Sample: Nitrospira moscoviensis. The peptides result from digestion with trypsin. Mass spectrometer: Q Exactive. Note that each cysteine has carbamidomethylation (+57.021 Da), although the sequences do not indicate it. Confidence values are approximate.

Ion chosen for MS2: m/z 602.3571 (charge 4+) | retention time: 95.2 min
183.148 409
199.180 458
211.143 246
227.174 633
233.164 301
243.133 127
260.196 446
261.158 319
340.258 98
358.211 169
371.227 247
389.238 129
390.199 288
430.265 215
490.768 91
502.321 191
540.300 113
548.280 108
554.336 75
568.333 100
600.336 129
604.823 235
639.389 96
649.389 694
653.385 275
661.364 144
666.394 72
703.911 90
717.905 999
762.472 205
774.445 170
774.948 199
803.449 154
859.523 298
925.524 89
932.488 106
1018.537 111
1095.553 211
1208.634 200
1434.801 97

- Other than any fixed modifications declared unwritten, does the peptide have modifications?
  No modification to report.

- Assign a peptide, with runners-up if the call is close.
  {"ILIYEHRPIAVELPIFIELK": "near certain"}

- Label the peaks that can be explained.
  183.148 PI-CO internal; 199.180 a2; 211.143 PI internal; 227.174 b2; 233.164 IF-CO internal; 243.133 EL internal; 260.196 y2; 261.158 IF internal; 340.258 b3; 358.211 PIF internal; 371.227 y3-H2O; 389.238 y3; 390.199 FIE internal; 430.265 y7^2; 502.321 y4; 568.333 b9^2; 600.336 PIFIE internal; 649.389 y5; 653.385 b11^2; 717.905 b12^2; 762.472 y6; 774.445 b13^2; 774.948 b13^2+i; 859.523 y7; 925.524 b7; 1434.801 b12

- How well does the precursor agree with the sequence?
  The m/z calculates to 602.3594, so the error is -3.9 ppm.